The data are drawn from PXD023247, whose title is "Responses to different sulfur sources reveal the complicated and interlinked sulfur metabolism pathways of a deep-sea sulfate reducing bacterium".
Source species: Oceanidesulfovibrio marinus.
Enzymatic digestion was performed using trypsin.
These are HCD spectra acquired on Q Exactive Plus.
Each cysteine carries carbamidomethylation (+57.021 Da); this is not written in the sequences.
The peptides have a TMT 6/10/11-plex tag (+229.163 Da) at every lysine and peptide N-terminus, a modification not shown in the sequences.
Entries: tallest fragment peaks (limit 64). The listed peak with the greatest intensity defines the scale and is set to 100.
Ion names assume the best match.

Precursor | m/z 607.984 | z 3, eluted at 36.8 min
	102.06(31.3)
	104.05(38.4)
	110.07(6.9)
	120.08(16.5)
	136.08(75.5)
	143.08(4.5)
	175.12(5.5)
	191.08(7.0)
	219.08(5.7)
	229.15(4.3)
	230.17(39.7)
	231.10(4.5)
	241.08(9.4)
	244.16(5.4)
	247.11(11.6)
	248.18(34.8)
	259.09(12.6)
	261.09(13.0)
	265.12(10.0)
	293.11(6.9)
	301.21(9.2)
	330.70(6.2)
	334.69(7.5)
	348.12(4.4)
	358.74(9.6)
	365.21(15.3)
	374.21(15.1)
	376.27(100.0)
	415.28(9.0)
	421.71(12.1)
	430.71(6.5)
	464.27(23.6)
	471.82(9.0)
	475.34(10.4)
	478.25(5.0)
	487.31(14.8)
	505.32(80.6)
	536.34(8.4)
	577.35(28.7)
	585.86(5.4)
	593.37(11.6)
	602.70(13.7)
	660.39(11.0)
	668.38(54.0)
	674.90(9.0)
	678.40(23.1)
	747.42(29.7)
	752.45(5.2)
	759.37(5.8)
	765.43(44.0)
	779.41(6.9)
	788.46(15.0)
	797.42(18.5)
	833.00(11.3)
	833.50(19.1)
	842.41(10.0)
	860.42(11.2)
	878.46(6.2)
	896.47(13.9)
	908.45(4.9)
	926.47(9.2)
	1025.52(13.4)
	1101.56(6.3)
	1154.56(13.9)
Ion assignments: 102.06 [immonium E]; 104.05 [immonium M]; 136.08 [immonium Y]; 191.08 [internal-SM-CO]; 219.08 [internal-SM]; 230.17 [intact tag]; 231.10 [internal-EE-CO]; 241.08 [internal-EE-H2O]; 244.16 [y2-H2O^2]; 259.09 [internal-EE]; 261.09 [internal-ME]; 265.12 [internal-EY-CO]; 293.11 [internal-EY]; 301.21 [b1]; 334.69 [y3^2]; 348.12 [internal-SME]; 376.27 [y1]; 464.27 [b2]; 487.31 [y2-H2O]; 505.32 [y2]; 577.35 [b3]; 660.39 [b4-H2O]; 668.38 [y3]; 678.40 [b4]; 747.42 [b5-H2O]; 765.43 [b5]; 779.41 [y4-H2O]; 797.42 [y4]; 878.46 [b6-H2O]; 896.47 [b6]; 908.45 [y5-H2O]; 926.47 [y5]; 1025.52 [b7]; 1154.56 [b8]
Rank 1: AYITSMEEYEK [confident, 99%]
Explained intensity: 71%; Cleavages seen: 10 of 10; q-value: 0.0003; Protein match: Acetyl-coenzyme A synthetase (acs, A0ABX6NI47); Location: 26-36; Protein's organism: Oceanidesulfovibrio marinus; Neutral mass: 1820.930 Da; Residues the ladder does not order: none